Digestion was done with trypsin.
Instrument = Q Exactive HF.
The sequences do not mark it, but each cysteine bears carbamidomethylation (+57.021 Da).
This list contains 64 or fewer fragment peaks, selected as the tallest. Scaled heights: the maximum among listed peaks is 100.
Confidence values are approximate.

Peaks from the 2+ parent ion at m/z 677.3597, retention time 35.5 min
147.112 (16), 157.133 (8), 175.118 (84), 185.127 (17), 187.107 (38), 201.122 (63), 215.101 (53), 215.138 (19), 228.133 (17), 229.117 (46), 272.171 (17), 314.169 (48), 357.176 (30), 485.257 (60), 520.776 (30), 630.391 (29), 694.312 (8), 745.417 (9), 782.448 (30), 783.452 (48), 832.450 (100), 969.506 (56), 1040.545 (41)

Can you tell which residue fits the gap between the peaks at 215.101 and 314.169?
They sit 99.068 apart, and that matches valine (V) (residue mass 99.068).

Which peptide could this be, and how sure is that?
DVVAHSDALASLR
Estimated confidence: almost certain, 99%

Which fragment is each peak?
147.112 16 unknown
157.133 8 internal AL-CO
175.118 84 y1+
185.127 17 internal AL
187.107 38 a2+
201.122 63 internal SL
215.101 53 b2+
215.138 19 unknown
228.133 17 unknown
229.117 46 unknown
272.171 17 unknown
314.169 48 b3+
357.176 30 unknown
485.257 60 y9++
520.776 30 y10++
630.391 29 y6+
694.312 8 unknown
745.417 9 y7+
782.448 30 unknown
783.452 48 unknown
832.450 100 y8+
969.506 56 y9+
1040.545 41 y10+

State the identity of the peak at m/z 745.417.
m/z 745.417 = y7+; the last 7 residues (DALASLR), charge 1+.

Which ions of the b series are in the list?
b2 and b3.